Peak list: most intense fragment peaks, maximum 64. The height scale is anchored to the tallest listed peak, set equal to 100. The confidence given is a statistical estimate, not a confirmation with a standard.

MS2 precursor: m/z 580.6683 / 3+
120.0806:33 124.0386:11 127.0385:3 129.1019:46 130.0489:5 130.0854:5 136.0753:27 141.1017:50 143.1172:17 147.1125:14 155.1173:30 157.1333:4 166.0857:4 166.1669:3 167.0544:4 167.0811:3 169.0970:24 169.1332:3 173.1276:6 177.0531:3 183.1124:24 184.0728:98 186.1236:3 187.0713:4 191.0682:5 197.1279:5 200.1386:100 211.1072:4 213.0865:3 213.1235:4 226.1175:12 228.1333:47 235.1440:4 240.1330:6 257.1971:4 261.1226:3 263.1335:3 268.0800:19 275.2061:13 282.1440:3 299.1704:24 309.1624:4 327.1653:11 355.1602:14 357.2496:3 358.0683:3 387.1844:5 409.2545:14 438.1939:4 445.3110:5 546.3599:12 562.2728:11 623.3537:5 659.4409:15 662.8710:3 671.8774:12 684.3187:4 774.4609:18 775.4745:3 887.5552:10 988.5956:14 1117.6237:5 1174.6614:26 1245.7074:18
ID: NIAVPAGETLDLTGLKK
Confidence: almost certain, 99%
Lower-ranked matches: none found
Calculated monoisotopic mass: 1738.9829 Da | Precursor mass error: +0.1 ppm | Backbone bonds with an ion: 14 of 16 | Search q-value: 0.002 | Protein match: Endopolygalacturonase B (pgaB, Q9P4W3) | Location: 50-66 | Protein's organism: Aspergillus niger | Observed mass: 1738.983 Da | Termini: one end was not made by the enzyme | Stretches of unproven order: N1-I2, G14-L15
Ions assigned: 129.1019 = y1-H2O | 130.0854 = y1-NH3 | 147.1125 = y1 | 200.1386 = a2 | 211.1072 = b2-NH3 | 226.1175 = int. PAG | 228.1333 = b2 | 257.1971 = y2-H2O | 275.2061 = y2 | 282.1440 = b3-NH3 | 299.1704 = b3 | 355.1602 = int. PAGE | 387.1844 = int. DLTG | 445.3110 = y4 | 546.3599 = y5 | 623.3537 = b7 | 659.4409 = y6 | 662.8710 = y13-H2O(2+) | 671.8774 = y13(2+) | 774.4609 = y7 | 887.5552 = y8 | 988.5956 = y9 | 1174.6614 = y11 | 1245.7074 = y12

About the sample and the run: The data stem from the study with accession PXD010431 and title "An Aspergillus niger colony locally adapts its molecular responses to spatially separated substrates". Sample source (organism): Aspergillus niger. The study asks whether a single Aspergillus niger colony adapts its molecular responses locally when different parts of it grow on spatially separated carbon substrates (glucose, wheat bran, sugar beet pulp). Colony sections were profiled by transcriptomics, proteomics and metabolomics; this dataset holds a proteomics run. Colony section proteins digested with trypsin; peptides analysed by LC-MS/MS on a Q Exactive. The sample: extract: tryptic peptides. The digesting enzyme was trypsin. The instrument was Q Exactive.